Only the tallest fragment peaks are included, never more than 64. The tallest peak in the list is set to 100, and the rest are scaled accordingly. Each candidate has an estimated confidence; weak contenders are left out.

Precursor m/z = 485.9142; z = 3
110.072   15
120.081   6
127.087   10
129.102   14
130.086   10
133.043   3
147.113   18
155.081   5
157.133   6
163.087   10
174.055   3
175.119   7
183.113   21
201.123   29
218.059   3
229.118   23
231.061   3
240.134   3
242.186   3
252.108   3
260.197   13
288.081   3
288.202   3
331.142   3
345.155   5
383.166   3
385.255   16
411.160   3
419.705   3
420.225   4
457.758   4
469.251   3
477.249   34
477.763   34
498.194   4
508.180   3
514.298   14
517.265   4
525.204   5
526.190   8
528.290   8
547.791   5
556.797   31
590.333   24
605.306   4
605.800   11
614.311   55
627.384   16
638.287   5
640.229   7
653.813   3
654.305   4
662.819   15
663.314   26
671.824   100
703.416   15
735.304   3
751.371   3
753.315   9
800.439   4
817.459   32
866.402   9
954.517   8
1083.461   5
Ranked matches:
1. LDDGTHNLLGC(cam)LK, probability 99%
Mods: carbamidomethylation on C11 | Molecular formula: C61H102N18O21S | Bond coverage: 12 of 12 | Measured neutral mass: 1454.721 Da | Stretches of unproven order: none
Peaks accounted for: 147.113 y1, 260.197 y2, 420.225 y3, 477.249 y4, 590.333 y5, 703.416 y6, 817.459 y7, 954.517 y8, 477.763 y8++, 528.290 y9++, 556.797 y10++, 614.311 y11++, 671.824 y12++, 229.118 b2, 753.315 b7, 866.402 b8, 129.102 y1-H2O, 130.086 y1-NH3, 242.186 y2-H2O, 800.439 y7-NH3, 469.251 y8-NH3++, 547.791 y10-H2O++, 605.306 y11-H2O++, 605.800 y11-NH3++, 662.819 y12-H2O++, 663.314 y12-NH3++, 735.304 b7-H2O, 201.123 a2, 218.059 int GC(cam), 231.061 int DD, 252.108 int HN, 288.081 int DDG, 331.142 int LGC(cam), 411.160 int DGTH, 110.072 imm H, 133.043 imm C(cam)

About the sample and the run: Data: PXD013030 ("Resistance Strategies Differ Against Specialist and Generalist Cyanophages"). Sample conditions: organism: Synechococcus; treatment: cyanophage infection. The protein sample was treated with trypsin for digestion. MS instrument: Q Exactive | fragmentation: HCD.